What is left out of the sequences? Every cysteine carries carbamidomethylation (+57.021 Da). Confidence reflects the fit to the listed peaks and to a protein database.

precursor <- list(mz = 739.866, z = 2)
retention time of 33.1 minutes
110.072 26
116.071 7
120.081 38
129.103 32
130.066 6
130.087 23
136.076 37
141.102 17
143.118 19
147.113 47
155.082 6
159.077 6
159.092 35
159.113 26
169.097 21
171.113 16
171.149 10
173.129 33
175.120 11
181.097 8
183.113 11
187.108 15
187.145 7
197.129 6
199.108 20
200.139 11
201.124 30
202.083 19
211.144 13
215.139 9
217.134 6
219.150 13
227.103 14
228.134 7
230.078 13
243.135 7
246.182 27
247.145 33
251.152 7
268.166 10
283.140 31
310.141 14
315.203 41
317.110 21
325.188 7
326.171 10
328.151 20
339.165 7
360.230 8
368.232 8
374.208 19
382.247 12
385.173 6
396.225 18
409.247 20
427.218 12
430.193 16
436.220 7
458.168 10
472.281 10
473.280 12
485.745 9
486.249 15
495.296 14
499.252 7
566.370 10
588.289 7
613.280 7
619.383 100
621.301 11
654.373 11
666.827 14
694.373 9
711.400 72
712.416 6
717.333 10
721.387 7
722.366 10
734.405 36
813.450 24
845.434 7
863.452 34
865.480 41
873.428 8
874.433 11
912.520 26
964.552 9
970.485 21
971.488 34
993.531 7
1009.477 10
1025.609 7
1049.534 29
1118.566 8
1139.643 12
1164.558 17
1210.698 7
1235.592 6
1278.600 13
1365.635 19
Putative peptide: ISNDWEDPLYVK - 90%
Modified residues: none; Calculated monoisotopic mass: 1477.7089 Da; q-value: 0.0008; Termini: one end was not made by the enzyme; Stretches of unproven order: P8-L9
Explained peaks: 147.11: y1 | 246.18: y2 | 409.25: y3 | 619.38: y5 | 734.41: y6 | 863.45: y7 | 1049.53: y8 | 1164.56: y9 | 1278.60: y10 | 1365.64: y11 | 201.12: b2 | 430.19: b4 | 129.10: y1-H2O | 130.09: y1-NH3 | 845.43: y7-H2O | 183.11: b2-H2O | 173.13: a2 | 317.11: internal SND | 326.17: internal DPL | 374.21: internal PLY | 473.28: internal PLYV | 136.08: immonium Y | 159.09: immonium W

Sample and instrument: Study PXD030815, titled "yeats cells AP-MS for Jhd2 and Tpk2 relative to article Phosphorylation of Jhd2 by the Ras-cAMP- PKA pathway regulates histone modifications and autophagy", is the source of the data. The sample was prepared from Saccharomyces cerevisiae. The study asks how glucose availability, via the Ras-cAMP-PKA pathway, regulates histone H3K4 trimethylation through phosphorylation of the demethylase Jhd2 by the PKA subunit Tpk2. Affinity purification-mass spectrometry of tagged Jhd2 and Tpk2 from yeast was used to find interacting proteins and to map Jhd2 phosphorylation sites (S321, S340). Yeast grown in YPD to OD600 1.0; bead-beater lysis; anti-FLAG or IgG bead pull-down of tagged bait; on-bead reduction, alkylation, trypsin digestion; C18 desalting; nanoLC (PepMap C18, 70 min gradient) on Q Exactive HF, DDA; Proteome Discoverer search with phosphosites. Recorded for this sample: material: affinity-purified protein complexes from cell lysate; medium: YPD rich medium; time: grown to OD600 1.0; extract: anti-FLAG or IgG bead affinity purification, on-bead trypsin digest. Proteolysis: trypsin. Fragmentation: HCD; instrument: Q Exactive HF.